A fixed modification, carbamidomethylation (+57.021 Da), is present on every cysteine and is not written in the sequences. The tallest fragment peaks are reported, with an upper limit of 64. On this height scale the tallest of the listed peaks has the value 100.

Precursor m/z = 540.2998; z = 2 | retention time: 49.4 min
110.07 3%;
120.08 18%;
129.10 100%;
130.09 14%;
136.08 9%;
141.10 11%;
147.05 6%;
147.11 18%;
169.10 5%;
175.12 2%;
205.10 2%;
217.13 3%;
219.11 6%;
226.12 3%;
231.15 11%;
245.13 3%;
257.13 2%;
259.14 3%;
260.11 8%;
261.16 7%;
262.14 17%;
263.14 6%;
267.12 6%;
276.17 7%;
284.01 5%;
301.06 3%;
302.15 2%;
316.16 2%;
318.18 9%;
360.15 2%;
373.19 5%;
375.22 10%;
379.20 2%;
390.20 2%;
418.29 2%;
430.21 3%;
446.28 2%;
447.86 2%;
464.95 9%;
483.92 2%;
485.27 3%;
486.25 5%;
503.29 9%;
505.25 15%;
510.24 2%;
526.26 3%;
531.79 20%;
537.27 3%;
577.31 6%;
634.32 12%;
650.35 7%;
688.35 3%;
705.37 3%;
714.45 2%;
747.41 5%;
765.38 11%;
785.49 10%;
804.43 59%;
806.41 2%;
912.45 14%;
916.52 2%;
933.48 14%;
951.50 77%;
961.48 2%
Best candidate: KFGLMQLDK
Confidence in the match: high
Modified residues: none
Formula: C49H82N12O13S
Mass error: +0.5 ppm
Explained intensity: 71%
Protein's organism: Homo sapiens
Stretches of unproven order: none
Fragment matches:
imm F	120.08
y1-H2O	129.10
y1-NH3	130.09
y1	147.11
int FG	205.10
int LM-CO	217.13
int LM	245.13
b2-NH3	259.14
int MQ	260.11
y2	262.14
b2	276.17
int GLM	302.15
b3-NH3	316.16
int FGL	318.18
int LMQ	373.19
y3	375.22
int GLMQ	430.21
b4	446.28
y4-H2O	485.27
y4-NH3	486.25
y4	503.29
p-NH3²⁺	531.79
b5	577.31
y5	634.32
b6-NH3	688.35
b6	705.37
y6	747.41
y7	804.43
b8	933.48
y8	951.50

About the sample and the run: The analysed material came from Homo sapiens. Fragmentation mode: HCD.